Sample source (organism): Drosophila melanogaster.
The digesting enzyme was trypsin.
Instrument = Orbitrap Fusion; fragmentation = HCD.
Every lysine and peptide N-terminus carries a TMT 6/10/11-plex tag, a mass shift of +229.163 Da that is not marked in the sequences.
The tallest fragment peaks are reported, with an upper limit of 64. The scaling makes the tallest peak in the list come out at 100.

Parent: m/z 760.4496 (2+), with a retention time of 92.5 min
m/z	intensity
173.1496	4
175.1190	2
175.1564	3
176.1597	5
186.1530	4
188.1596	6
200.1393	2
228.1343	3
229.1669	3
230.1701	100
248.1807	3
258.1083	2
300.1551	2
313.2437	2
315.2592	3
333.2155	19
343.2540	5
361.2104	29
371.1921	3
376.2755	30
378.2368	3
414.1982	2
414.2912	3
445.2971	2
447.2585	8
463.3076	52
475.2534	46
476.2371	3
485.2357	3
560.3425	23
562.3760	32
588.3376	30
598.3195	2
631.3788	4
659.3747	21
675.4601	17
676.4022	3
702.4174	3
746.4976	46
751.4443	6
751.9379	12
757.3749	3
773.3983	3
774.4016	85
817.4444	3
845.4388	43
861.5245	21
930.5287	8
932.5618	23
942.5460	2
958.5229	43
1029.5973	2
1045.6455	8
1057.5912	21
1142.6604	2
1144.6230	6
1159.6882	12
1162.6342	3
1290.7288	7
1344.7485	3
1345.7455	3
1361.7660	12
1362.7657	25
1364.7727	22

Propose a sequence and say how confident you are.
MNLADALVSK (near certain, 99%)

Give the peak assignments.
int NL-CO: 200.1393
int NL: 228.1343
intact tag: 230.1701
int ADA: 258.1083
int LAD: 300.1551
a1+: 333.2155
b1+: 361.2104
int LADA: 371.1921
y1+: 376.2755
int NLAD: 414.1982
y2-H2O+: 445.2971
a2+: 447.2585
y2+: 463.3076
b2+: 475.2534
a3+: 560.3425
y3+: 562.3760
b3+: 588.3376
a4+: 631.3788
b4+: 659.3747
y4+: 675.4601
y5+: 746.4976
parent-H2O++: 751.4443
parent-NH3++: 751.9379
b5-NH3+: 757.3749
b5+: 774.4016
a6+: 817.4444
b6+: 845.4388
y6+: 861.5245
a7+: 930.5287
y7+: 932.5618
b7+: 958.5229
a8+: 1029.5973
y8+: 1045.6455
b8+: 1057.5912
y9-NH3+: 1142.6604
b9+: 1144.6230
y9+: 1159.6882

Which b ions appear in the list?
b1, b2, b3, b4, b5, b6, b7, b8 and b9.